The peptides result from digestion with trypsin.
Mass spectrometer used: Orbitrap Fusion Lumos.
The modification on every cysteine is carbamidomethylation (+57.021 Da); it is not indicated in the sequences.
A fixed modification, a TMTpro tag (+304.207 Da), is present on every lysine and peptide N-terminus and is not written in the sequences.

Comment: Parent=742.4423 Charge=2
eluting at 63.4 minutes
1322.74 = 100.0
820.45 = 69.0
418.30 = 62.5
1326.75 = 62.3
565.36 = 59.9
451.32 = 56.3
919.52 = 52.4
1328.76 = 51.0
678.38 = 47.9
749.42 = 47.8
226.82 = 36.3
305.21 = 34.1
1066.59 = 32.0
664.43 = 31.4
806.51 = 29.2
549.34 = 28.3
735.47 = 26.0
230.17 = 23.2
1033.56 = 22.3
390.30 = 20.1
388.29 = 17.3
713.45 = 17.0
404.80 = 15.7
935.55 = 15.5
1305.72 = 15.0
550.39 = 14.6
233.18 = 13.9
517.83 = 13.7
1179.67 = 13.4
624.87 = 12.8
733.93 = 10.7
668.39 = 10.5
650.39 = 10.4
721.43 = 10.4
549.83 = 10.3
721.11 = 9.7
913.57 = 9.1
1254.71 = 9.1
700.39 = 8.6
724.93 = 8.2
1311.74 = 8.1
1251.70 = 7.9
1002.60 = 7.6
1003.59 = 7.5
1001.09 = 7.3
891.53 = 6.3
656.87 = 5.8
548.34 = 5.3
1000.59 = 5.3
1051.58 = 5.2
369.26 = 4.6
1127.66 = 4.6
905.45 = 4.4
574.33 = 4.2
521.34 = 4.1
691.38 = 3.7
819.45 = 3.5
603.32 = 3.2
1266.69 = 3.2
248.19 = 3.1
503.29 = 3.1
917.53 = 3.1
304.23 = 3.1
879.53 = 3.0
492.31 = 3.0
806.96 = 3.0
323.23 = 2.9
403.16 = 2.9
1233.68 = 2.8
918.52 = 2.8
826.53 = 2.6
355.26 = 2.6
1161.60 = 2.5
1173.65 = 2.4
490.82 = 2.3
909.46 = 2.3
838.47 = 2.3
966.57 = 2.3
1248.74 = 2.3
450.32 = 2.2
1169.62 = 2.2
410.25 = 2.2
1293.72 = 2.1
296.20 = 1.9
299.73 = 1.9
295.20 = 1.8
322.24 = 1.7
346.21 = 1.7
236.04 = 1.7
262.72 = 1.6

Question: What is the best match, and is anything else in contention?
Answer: LMEAAVNK (confidence 99%)

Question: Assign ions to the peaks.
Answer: 451.32 y1 | 565.36 y2 | 664.43 y3 | 735.47 y4 | 806.51 y5 | 935.55 y6 | 1066.59 y7 | 418.30 b1 | 549.34 b2 | 678.38 b3 | 749.42 b4 | 820.45 b5 | 919.52 b6 | 1033.56 b7 | 548.34 y2-17 | 917.53 y6-18 | 918.52 y6-17 | 390.30 a1 | 521.34 a2 | 650.39 a3 | 891.53 a6 | 733.93 prec-17^2 | 403.16 internal-MEAA | 305.21 cleaved tag

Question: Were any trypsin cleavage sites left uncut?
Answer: Missed cleavages: none.